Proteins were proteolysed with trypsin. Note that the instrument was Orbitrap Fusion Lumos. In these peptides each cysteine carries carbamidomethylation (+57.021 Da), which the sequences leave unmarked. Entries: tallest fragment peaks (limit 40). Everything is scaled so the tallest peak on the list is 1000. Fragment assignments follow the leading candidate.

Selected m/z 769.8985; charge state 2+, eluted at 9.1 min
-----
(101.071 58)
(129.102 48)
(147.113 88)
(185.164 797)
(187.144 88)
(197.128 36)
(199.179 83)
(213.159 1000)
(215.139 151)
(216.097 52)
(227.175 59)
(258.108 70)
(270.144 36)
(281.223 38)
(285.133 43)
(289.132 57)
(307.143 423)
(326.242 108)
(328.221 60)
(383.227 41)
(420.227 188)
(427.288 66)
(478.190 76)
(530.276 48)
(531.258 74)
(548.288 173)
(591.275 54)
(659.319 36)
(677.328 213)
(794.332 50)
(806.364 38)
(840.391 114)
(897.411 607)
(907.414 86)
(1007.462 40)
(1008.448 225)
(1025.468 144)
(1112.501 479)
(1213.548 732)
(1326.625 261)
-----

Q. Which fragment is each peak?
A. 147.113 -> y1; 307.143 -> y2; 420.227 -> y3; 548.288 -> y4; 677.328 -> y5; 840.391 -> y6; 897.411 -> y7; 1025.468 -> y8; 1112.501 -> y9; 1213.548 -> y10; 1326.625 -> y11; 213.159 -> b2; 326.242 -> b3; 427.288 -> b4; 129.102 -> y1-H2O; 289.132 -> y2-H2O; 530.276 -> y4-H2O; 531.258 -> y4-NH3; 659.319 -> y5-H2O; 1007.462 -> y8-H2O; 1008.448 -> y8-NH3; 185.164 -> a2; 187.144 -> internal IT-CO; 197.128 -> internal IT-H2O; 199.179 -> internal LI-CO; 215.139 -> internal IT; 216.097 -> internal SQ; 227.175 -> internal LI; 258.108 -> internal EQ; 328.221 -> internal LIT; 478.190 -> internal QGYE; 101.071 -> immonium Q

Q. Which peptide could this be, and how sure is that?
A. VLITSQGYEQICK 0.99

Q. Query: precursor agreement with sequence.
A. The m/z should be 769.8978 in theory, so the error is +0.9 ppm.

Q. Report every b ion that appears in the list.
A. b2, b3 and b4.

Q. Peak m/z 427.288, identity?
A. Ion b4 is the peak at m/z 427.288: the first 4 residues (VLIT), charge 1+.